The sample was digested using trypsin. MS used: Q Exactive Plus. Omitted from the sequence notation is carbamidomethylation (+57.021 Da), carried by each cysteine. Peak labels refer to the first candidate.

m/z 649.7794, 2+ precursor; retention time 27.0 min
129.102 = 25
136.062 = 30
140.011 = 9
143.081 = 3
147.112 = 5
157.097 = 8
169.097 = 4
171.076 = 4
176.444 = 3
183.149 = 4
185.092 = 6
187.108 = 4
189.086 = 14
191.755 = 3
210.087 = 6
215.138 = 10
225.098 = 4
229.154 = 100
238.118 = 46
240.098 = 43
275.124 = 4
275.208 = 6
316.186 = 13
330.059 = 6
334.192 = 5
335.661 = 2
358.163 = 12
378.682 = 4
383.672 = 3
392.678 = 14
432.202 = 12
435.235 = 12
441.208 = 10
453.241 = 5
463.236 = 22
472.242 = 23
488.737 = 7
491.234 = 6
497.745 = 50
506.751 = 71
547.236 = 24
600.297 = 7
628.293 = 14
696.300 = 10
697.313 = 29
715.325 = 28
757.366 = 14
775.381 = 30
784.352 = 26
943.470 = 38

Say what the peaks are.
157.10,int. SP-CO
169.10,int. PA
171.08,b2-H2O
185.09,int. SP
189.09,b2
225.10,int. HS
229.15,y2
275.12,int. HH
316.19,y3
435.24,y4-H2O
453.24,y4
463.24,y9-H2O(2+)
472.24,y9(2+)
491.23,int. PAGQH
506.75,y10-H3PO4(2+)
628.29,int. PAGQHH
757.37,y7-H2O
775.38,y7
943.47,y9

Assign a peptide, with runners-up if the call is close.
STS(+79.97)PAGQHHSPI (high, 98%)

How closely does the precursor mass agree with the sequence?
Theoretical m/z 649.7799; mass error -0.8 ppm.

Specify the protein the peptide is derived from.
Zinc finger CCCH domain-containing protein 13 (ZC3H13, Q5T200), residues 316 to 327.